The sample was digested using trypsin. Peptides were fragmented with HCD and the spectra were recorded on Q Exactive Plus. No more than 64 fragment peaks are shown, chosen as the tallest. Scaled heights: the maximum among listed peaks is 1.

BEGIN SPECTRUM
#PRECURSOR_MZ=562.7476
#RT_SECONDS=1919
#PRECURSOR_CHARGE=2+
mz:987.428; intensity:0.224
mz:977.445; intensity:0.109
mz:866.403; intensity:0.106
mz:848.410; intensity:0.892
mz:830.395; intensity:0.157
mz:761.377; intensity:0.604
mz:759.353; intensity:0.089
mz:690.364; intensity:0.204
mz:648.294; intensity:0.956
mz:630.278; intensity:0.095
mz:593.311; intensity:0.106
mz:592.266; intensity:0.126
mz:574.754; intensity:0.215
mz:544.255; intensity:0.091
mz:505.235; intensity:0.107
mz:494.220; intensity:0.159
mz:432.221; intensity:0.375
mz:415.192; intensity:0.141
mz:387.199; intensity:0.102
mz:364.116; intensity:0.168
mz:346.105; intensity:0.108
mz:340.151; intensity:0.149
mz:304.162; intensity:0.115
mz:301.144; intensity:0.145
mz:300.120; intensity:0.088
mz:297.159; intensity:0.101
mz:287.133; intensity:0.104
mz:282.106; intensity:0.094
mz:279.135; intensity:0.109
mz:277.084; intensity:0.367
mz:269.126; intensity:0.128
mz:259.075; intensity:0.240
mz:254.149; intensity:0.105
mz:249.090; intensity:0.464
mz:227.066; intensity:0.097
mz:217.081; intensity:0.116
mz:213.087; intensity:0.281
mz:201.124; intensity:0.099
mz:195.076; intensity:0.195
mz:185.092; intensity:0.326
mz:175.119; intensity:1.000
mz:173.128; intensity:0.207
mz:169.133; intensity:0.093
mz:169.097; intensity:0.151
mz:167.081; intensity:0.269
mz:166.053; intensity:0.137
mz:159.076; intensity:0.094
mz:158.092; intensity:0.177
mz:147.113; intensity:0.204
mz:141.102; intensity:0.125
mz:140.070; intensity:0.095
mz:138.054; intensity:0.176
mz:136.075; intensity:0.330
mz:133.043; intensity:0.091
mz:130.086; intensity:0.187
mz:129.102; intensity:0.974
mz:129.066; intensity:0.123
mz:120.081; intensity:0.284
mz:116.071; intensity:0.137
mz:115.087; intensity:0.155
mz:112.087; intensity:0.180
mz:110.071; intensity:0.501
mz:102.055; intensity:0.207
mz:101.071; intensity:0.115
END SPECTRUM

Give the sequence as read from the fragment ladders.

With m/z 562.7476 and charge 2+, the precursor has a neutral mass of 1123.481 Da.

y ladder, read from the C-terminal end, beginning with water plus a proton (19.018):
y1 175.119: +156.101 = R
y2 304.162: +129.043 = E
y3 432.221: +128.059 = Q
y5 648.294: +216.073 = a gap consistent with D + T, or E + S
y6 761.377: +113.083 = L/I
y7 848.410: +87.033 = S
y8 977.445: +129.035 = E
Last y -> MH+ (whole peptide): 147.04 = M(+15.99)

Reading the b ions from the N-terminus, with a proton (1.007) as the start:
b2 277.084: +276.077 = a gap consistent with E + M(+15.99)
b3 364.116: +87.032 = S

That gives M[Oxidation]ESL[216.073 Da]QER; these steps do not settle the rest. I and L are not distinguished.

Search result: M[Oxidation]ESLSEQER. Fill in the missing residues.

216.073 Da is SE, whose residues add up to 216.075.
The peptide's calculated mass is 1123.482 Da.

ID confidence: high
Assigned peaks: {"101.07": "imm(Q)", "102.06": "imm(E)", "112.09": "imm(R-NH3)", "158.09": "y1-NH3", "173.13": "internal-SL-CO", "175.12": "y1", "201.12": "internal-SL", "213.09": "b2-CH4SO", "217.08": "internal-ES", "249.09": "a2", "259.08": "b2-H2O", "277.08": "b2", "287.13": "y2-NH3", "300.12": "b3-CH4SO", "304.16": "y2", "346.11": "b3-H2O", "364.12": "b3", "415.19": "y3-NH3", "432.22": "y3", "630.28": "y5-H2O", "648.29": "y5", "761.38": "y6", "830.40": "y7-H2O", "848.41": "y7", "977.45": "y8"}